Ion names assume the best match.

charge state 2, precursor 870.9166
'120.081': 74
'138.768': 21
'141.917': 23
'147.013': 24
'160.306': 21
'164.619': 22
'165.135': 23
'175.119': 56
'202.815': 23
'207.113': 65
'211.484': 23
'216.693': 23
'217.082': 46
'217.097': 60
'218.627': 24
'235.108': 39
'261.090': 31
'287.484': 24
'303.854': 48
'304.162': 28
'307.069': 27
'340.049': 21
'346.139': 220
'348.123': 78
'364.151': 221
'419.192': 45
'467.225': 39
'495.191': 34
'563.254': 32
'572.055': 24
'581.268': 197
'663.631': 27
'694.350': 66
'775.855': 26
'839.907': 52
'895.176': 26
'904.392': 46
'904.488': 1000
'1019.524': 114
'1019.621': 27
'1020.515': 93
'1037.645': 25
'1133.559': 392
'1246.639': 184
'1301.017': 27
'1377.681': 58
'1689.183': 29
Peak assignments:
F immonium: 120.081
y1: 175.119
a2: 207.113
int. SE: 217.082
b2-H2O: 217.097
b2: 235.108
int. EM: 261.090
y2: 304.162
b3-H2O: 346.139
int. SEM: 348.123
b3: 364.151
y3: 467.225
b4: 495.191
y4-H2O: 563.254
y4: 581.268
y5: 694.350
y7: 904.488
y8: 1019.524
y9: 1133.559
y10: 1246.639
y11: 1377.681
Top hit: FSEMLNDPLINYER
Probability correct: 99%
Competing matches: none found
PTMs: none
Chemical formula: C77H117N19O25S
Precursor error: -0.1 ppm
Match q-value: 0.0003

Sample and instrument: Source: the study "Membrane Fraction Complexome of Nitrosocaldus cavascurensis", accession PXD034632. Species: Candidatus Nitrosocaldus cavascurensis. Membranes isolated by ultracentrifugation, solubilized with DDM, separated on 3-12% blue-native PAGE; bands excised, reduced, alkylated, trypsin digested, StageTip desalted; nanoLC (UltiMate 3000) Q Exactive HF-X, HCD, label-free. Recorded for this sample: material: cell membrane fraction; medium: freshwater medium with 1 mM ammonium chloride and 1 mM pyruvate; setting: bioreactor batch culture at 68 °C, pH 7.0; extract: n-dodecyl-beta-D-maltoside solubilized membrane proteins, blue-native PAGE gel bands. For digestion, trypsin was used. Fragment m/z values are singly charged equivalents where a charge could be assigned, and as recorded otherwise.